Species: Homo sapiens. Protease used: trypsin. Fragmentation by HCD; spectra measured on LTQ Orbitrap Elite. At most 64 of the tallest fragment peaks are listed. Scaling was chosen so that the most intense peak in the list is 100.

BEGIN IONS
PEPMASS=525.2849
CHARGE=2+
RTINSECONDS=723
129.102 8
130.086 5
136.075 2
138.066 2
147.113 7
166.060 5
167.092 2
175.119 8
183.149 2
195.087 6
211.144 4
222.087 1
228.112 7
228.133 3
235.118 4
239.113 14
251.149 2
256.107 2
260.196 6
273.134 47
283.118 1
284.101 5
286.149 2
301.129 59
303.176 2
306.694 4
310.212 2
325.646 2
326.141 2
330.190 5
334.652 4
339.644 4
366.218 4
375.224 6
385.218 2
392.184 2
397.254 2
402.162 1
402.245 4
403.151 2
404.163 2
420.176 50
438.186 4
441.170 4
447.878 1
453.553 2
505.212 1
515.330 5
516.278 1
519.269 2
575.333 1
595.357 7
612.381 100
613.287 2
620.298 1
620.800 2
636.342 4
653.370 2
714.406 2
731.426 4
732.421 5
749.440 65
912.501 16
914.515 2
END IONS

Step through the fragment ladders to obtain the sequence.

From precursor m/z 525.2849 and charge 2+, the neutral mass comes to 1048.555 Da.

The y ions, taken from the C-terminus, build up from water plus a proton (19.018):
y1 175.119: +156.101 = R
y2 303.176: +128.057 = Q
y3 402.245: +99.069 = V
y4 515.330: +113.085 = L/I
y5 612.381: +97.051 = P
y6 749.440: +137.059 = H
y7 912.501: +163.061 = Y
Gap between the last y ion and the whole peptide (MH+): 137.06 = H

b series, N-terminal end first, starting from the mass of a proton (1.007):
b2 301.129: +300.122 = possibly H + Y, or N + W (order not shown)
b3 438.186: +137.057 = H

Matched to HYHPIVQR, 1048.557 Da calc. Note that the steps do not separate L from I.

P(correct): 99%
Interpreted peaks: y5 = 612.381, y6 = 749.440, b2 = 301.129, b3-H2O = 420.176, a2 = 273.134, y7 = 912.501, y1 = 175.119, y5-NH3 = 595.357, y6(2+) = 375.224, y6-NH3 = 732.421, y4 = 515.330, internal HP = 235.118, b3 = 438.186, y5(2+) = 306.694, y3 = 402.245, internal PI = 211.144, internal VQ = 228.133, imm(Y) = 136.075, y2 = 303.176, y2-NH3 = 286.149, y3-NH3 = 385.218, internal PIV = 310.212, internal PI-CO = 183.149, parent-H2O(2+) = 516.278, b2-H2O = 283.118